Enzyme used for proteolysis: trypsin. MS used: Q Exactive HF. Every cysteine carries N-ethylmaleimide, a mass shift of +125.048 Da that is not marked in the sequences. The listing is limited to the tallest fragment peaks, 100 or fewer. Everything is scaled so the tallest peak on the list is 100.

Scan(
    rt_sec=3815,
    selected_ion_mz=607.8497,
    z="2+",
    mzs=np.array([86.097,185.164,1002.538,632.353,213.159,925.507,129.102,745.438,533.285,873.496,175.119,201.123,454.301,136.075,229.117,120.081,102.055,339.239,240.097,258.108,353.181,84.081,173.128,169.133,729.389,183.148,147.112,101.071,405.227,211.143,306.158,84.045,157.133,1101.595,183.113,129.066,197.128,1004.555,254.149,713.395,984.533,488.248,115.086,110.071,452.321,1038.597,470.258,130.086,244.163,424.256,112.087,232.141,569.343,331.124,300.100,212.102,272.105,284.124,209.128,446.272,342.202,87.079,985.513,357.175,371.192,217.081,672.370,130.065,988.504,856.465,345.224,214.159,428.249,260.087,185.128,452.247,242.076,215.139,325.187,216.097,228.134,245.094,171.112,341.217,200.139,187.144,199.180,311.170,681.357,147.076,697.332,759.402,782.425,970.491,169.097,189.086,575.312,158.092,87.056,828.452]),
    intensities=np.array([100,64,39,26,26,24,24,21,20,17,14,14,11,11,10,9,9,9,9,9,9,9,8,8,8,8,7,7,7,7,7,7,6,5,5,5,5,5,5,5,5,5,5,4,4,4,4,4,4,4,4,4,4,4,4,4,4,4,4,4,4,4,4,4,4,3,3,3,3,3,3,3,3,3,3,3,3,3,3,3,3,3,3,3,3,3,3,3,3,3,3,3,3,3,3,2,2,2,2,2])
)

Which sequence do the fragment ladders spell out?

At charge 2+, a precursor m/z of 607.8497 gives a neutral mass of 1213.685 Da.

We read the y series from the C-terminus, starting from water plus a proton (19.018):
y1 175.119: +156.101 = R
y2 306.158: +131.039 = M
y3 405.227: +99.069 = V
y4 533.285: +128.058 = Q
y5 632.353: +99.068 = V
y6 745.438: +113.085 = L/I
y7 873.496: +128.058 = Q
y8 1002.538: +129.042 = E
From the end of the y ladder to the whole peptide (MH+): 212.15 = a mass that would fit L/I + V

Reading from the N-terminal end, the b series starts at a proton (1.007):
b2 213.159: +212.152 = a mass that would fit L/I + V
b3 342.202: +129.043 = E
b4 470.258: +128.056 = Q

These steps get as far as (212.152 Da)EQLVQVMR, leaving the gaps open. L = Leu or Ile.

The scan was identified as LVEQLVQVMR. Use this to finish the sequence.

- LV: calculated 212.152, observed 212.152
The peptide's calculated mass is 1213.685 Da.

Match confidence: 99%
Ions assigned: 84.045 [imm(E-18)] | 86.097 [imm(L/I)] | 101.071 [imm(Q)] | 102.055 [imm(E)] | 112.087 [imm(R-17)] | 158.092 [y1-17] | 175.119 [y1] | 185.164 [a2] | 200.139 [internal-VQ-28] | 201.123 [internal-VE-28] | 213.159 [b2] | 228.134 [internal-VQ] | 229.117 [internal-VE] | 240.097 [internal-EQ-18] | 258.108 [internal-EQ] | 306.158 [y2] | 341.217 [internal-QLV] | 342.202 [b3] | 353.181 [internal-EQL-18] | 357.175 [internal-VEQ] | 371.192 [internal-EQL] | 405.227 [y3] | 452.247 [b4-18] | 470.258 [b4] | 533.285 [y4] | 632.353 [y5] | 745.438 [y6] | 856.465 [y7-17] | 873.496 [y7] | 984.533 [y8-18] | 985.513 [y8-17] | 1002.538 [y8]